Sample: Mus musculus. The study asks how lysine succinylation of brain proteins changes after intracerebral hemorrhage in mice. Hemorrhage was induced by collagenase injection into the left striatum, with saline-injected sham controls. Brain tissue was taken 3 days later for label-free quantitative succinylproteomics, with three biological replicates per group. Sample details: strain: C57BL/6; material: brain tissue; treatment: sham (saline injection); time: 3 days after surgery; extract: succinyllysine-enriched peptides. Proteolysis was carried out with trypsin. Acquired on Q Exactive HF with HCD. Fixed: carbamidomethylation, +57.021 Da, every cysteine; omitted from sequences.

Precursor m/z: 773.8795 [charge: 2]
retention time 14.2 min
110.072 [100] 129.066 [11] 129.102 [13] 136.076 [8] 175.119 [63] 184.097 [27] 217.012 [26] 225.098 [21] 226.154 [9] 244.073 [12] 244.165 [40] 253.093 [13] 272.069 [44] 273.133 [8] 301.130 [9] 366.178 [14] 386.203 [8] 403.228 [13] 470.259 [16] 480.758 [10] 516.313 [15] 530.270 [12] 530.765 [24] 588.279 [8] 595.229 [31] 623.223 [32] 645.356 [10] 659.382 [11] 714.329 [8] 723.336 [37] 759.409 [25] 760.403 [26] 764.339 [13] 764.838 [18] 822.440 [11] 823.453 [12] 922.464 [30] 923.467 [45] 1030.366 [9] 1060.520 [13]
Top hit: K[+100.0160]HNLASYYPEPK (confidence 40%) or another sequence or form (confidence 60%)
Ion assignments:
* 110.07 = immonium H
* 244.17 = y2
* 470.26 = y4
* 366.18 = b2
* 129.10 = y1-H2O
* 226.15 = y2-H2O
* 136.08 = immonium Y
* 386.20 = internal-NLAS